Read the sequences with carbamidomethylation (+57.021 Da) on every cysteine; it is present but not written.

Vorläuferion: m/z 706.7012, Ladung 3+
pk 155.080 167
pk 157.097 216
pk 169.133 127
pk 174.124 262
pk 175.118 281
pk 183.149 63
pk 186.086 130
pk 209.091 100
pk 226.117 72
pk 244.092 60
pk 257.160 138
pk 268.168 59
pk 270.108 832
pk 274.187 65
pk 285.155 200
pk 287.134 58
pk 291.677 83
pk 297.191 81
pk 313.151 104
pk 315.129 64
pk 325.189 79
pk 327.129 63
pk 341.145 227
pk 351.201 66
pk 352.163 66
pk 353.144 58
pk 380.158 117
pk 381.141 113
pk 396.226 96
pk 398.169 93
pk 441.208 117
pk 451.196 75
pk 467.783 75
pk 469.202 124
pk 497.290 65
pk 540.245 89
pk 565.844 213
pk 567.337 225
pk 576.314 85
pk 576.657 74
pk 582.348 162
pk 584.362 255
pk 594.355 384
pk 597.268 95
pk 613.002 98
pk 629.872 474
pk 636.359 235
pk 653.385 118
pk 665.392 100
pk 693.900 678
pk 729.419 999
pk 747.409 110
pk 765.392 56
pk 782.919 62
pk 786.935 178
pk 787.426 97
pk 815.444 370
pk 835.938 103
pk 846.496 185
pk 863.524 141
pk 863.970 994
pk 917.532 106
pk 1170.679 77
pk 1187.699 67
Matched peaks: y1 (175.12); y5 (584.36); y5-NH3 (567.34); b2 (157.10); b3 (285.16); a3 (257.16); y15++ (747.41); y2 (274.19); y16++ (782.92)
Best candidate: VGQPGDAGAAGPVAP[+15.9949]LCPGRVR
Est. probability: 0.15
Other possibilities: VGQPGDAGAAGP[+15.9949]VAPLCPGRVR (prob. 0.15); other (prob. 0.70)
Measured neutral mass: 2117.082 Da

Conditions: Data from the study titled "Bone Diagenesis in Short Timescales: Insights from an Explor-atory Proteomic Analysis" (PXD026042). The sample comes from Rattus rattus. The sample was digested using trypsin. Spectra from Q Exactive HF.